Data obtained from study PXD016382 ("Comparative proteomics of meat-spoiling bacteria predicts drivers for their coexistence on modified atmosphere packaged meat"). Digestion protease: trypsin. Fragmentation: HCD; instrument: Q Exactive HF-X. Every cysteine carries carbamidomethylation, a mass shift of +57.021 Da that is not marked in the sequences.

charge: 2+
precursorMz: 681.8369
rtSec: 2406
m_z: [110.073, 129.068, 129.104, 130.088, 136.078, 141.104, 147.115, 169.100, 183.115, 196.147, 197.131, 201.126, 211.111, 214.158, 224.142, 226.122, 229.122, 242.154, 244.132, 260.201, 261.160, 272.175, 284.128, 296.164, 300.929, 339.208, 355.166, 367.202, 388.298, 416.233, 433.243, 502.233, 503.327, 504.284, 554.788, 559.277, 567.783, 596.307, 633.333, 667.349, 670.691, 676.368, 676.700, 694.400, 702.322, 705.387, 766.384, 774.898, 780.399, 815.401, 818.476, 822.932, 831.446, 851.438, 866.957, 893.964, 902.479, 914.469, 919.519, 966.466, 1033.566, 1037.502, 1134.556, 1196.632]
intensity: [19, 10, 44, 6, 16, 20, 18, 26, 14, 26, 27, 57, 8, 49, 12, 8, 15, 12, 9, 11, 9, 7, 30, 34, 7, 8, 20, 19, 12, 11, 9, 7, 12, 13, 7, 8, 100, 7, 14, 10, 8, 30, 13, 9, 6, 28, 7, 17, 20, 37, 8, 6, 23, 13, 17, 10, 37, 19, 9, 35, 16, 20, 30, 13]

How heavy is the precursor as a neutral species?
Using (m/z − 1.00728) × 2, the mass is 1361.659 Da.

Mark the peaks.
y1-H2O: 129.104
y1-NH3: 130.088
y1: 147.115
a2: 201.126
b2-H2O: 211.111
b2: 229.122
y2-NH3: 244.132
y2: 261.160
int PAD: 284.128
int PADA: 355.166
y4: 433.243
int PADAF: 502.233
y5: 504.284
y11^2: 567.783
y6: 633.333
y7: 780.399
y8: 851.438
y9: 966.466
y10: 1037.502
y11: 1134.556

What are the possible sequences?
EVPADAFEATANK
How sure: very high
Further peaks fit a co-eluting peptide: QIAALTNHYNTISDDKLK/3 at m/z 682.37, with b2 242.154, y2 260.201, y3 388.298, y4 503.327, y6 705.387, y7 818.476, y8 919.519, y9 1033.566, y10 1196.632